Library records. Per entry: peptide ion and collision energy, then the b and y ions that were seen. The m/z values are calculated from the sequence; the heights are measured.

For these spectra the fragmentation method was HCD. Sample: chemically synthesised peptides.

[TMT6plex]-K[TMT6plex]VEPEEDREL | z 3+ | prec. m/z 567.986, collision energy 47
132.102; 14 y1
261.145; 2 y2
294.218; 55 b1^2
343.752; 32 b2^2
408.273; 100 b3^2
417.246; 81 y3
456.800; 15 b4^2
521.321; 39 b5^2
532.273; 33 y4
585.842; 19 b6^2
587.428; 16 b1
643.356; 29 b7^2
661.315; 19 y5
686.497; 5 b2
790.358; 6 y6
815.539; 9 b3
887.411; 49 y7
1016.453; 7 y8
1115.521; 8 y9

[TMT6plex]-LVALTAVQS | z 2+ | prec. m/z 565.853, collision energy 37
106.050; 8 y1
234.108; 16 y2
343.254; 21 b1
442.323; 30 b2
513.360; 82 b3
626.444; 71 b4
727.492; 99 b5
798.529; 100 b6
897.597; 20 b7

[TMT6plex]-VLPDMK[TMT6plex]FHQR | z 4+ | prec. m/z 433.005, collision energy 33
175.119; 17 y1
220.622; 21 y3^2
294.156; 15 y4^2
303.178; 32 y2
315.526; 7 y5^3
329.239; 74 b1
359.206; 51 y6^3
429.899; 22 y8^3
440.236; 45 y3
442.323; 100 b2
467.594; 3 y9^3
472.785; 50 y5^2
518.967; 1 b9^3
538.305; 42 y6^2
571.854; 49 b6^2
587.305; 40 y4
595.819; 46 y7^2
644.345; 38 y8^2
645.388; 15 b7^2
654.402; 67 b4
700.887; 4 y9^2
785.443; 2 b5

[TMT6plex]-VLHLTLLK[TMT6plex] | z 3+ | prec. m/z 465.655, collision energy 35
245.184; 2 y2^2
290.194; 95 b3^2
301.726; 1 y3^2
329.239; 9 b1
346.736; 26 b4^2
376.276; 84 y1
397.260; 53 b5^2
442.323; 66 b2
453.802; 8 b6^2
477.321; 2 y6^2
489.360; 100 y2
510.344; 2 b7^2
579.382; 70 b3
602.444; 45 y3
692.466; 3 b4
703.492; 48 y4
793.513; 1 b5
816.576; 5 y5

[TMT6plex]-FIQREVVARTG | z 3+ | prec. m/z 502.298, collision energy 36
177.087; 19 y2
333.188; 10 y3
377.239; 31 b1
387.745; 29 b4^2
404.225; 29 y4
444.257; 11 y8^2
452.266; 19 b5^2
490.323; 51 b2
501.800; 100 b6^2
503.294; 60 y5
551.335; 36 b7^2
564.828; 14 y10^2
586.853; 32 b8^2
602.362; 35 y6
618.381; 18 b3
731.405; 34 y7
887.506; 4 y8

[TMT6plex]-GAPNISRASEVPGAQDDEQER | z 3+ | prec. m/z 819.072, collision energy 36
175.119; 56 y1
287.192; 14 b1
304.162; 5 y2
358.229; 35 b2
432.220; 24 y3
463.274; 22 b7^2
498.793; 5 b8^2
542.309; 6 b9^2
561.263; 74 y4
569.324; 25 b4
572.747; 28 y10^2
606.830; 91 b10^2
622.281; 2 y11^2
656.365; 67 b11^2
676.290; 62 y5
682.409; 23 b5
704.891; 5 b12^2
730.318; 2 y13^2
733.402; 15 b13^2
768.920; 18 b14^2
769.441; 21 b6
791.317; 11 y6
832.950; 12 b15^2
843.888; 2 y15^2
887.404; 3 y16^2
890.463; 49 b16^2
919.375; 7 y7
925.542; 1 b7
943.946; 2 y17^2
947.976; 65 b17^2
990.412; 7 y8
1000.967; 1 y18^2
1012.498; 21 b18^2
1047.434; 18 y9
1049.493; 32 y19^2
1076.527; 12 b19^2
1085.012; 5 y20^2
1141.048; 26 b20^2
1144.487; 100 y10
1212.653; 13 b10
1243.555; 23 y11
1311.722; 16 b11
1372.598; 3 y12
1459.630; 6 y13
1530.667; 9 y14

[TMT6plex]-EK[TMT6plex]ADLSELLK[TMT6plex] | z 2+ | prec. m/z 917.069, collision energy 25
359.213; 12 b1
376.276; 81 y1
489.360; 26 y2
602.444; 27 y3
616.350; 9 b7^2
672.892; 14 b8^2
716.471; 13 b2
729.434; 12 b9^2
737.966; 35 y9^2
818.518; 10 y5
902.535; 100 b4
931.603; 73 y6
1015.619; 17 b5
1117.667; 16 y8
1231.693; 20 b7
1344.777; 20 b8
1457.862; 36 b9

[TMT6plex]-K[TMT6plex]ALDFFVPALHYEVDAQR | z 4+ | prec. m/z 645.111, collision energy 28
374.215; 20 y3
443.792; 40 b4^2
509.241; 60 y8^2
566.676; 80 b11^3
590.860; 20 b6^2
621.031; 20 b12^3
640.394; 100 b7^2
649.828; 40 y11^2
664.045; 40 b13^3
717.353; 40 y6
724.439; 80 b9^2
735.410; 40 b15^3
780.981; 80 b10^2
880.416; 80 y7

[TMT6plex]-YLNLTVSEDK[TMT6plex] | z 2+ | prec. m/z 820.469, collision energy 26
376.276; 100 y1
393.234; 42 b1
491.303; 22 y2
506.318; 36 b2
620.345; 39 y3
707.377; 46 y4
733.445; 34 b4
806.446; 25 y5
834.492; 26 b5
907.493; 41 y6
933.561; 26 b6
1020.577; 24 y7
1134.620; 39 y8
1149.635; 14 b8
1247.704; 31 y9
1264.662; 72 b9

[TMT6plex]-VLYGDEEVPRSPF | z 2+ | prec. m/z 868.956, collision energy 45
166.086; 8 y1
263.139; 38 y2
329.239; 100 b1
350.171; 16 y3
442.323; 41 b2
506.272; 3 y4
603.325; 18 y5
605.386; 9 b3
662.407; 4 b4
702.393; 11 y6
777.434; 26 b5
831.436; 6 y7
906.477; 16 b6
960.479; 10 y8
1035.520; 13 b7
1134.588; 2 b8

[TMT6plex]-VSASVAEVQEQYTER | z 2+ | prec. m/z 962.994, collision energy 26
175.119; 46 y1
329.239; 85 b1
416.271; 15 b2
487.308; 31 b3
574.340; 16 b4
673.408; 67 b5
696.331; 43 y5
744.445; 33 b6
825.374; 9 y6
873.488; 72 b7
972.556; 47 b8
1052.501; 47 y8
1100.615; 28 b9
1181.543; 41 y9
1229.657; 54 b10
1252.580; 74 y10
1357.716; 27 b11
1438.681; 48 y12
1509.718; 15 y13
1596.750; 100 y14
1750.870; 51 b14

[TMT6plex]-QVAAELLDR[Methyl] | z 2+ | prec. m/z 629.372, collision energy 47
189.135; 100 y1
304.162; 8 y2
358.229; 59 b1
417.246; 3 y3
457.297; 26 b2
528.334; 26 b3
530.330; 11 y4
599.371; 25 b4
659.372; 2 y5
728.414; 26 b5
730.409; 5 y6
801.446; 4 y7
841.498; 4 b6
900.515; 3 y8

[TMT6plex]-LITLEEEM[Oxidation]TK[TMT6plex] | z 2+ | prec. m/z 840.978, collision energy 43
343.254; 100 b1
376.276; 55 y1
456.338; 44 b2
477.323; 20 y2
557.386; 37 b3
624.359; 1 y3
670.470; 14 b4
799.513; 17 b5
928.555; 12 b6
1057.598; 7 b7

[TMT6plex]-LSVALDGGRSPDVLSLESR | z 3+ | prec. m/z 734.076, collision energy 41
175.119; 41 y1
262.151; 100 y2
343.254; 36 b1
391.194; 7 y3
430.286; 35 b2
504.278; 6 y4
508.275; 3 y9^2
529.355; 34 b3
549.827; 15 b9^2
591.310; 17 y5
593.343; 3 b10^2
600.392; 50 b4
658.352; 2 y12^2
686.863; 75 y13^2
699.383; 48 b12^2
704.394; 17 y6
713.476; 15 b5
744.376; 4 y14^2
748.917; 14 b13^2
800.918; 1 y15^2
803.462; 41 y7
805.459; 10 b14^2
828.503; 39 b6
836.437; 3 y16^2
848.975; 8 b15^2
885.524; 3 b7
885.971; 2 y17^2
918.489; 7 y8
929.487; 8 y18^2
942.546; 4 b8
970.039; 3 b17^2
1013.555; 3 b18^2
1015.542; 21 y9
1102.574; 13 y10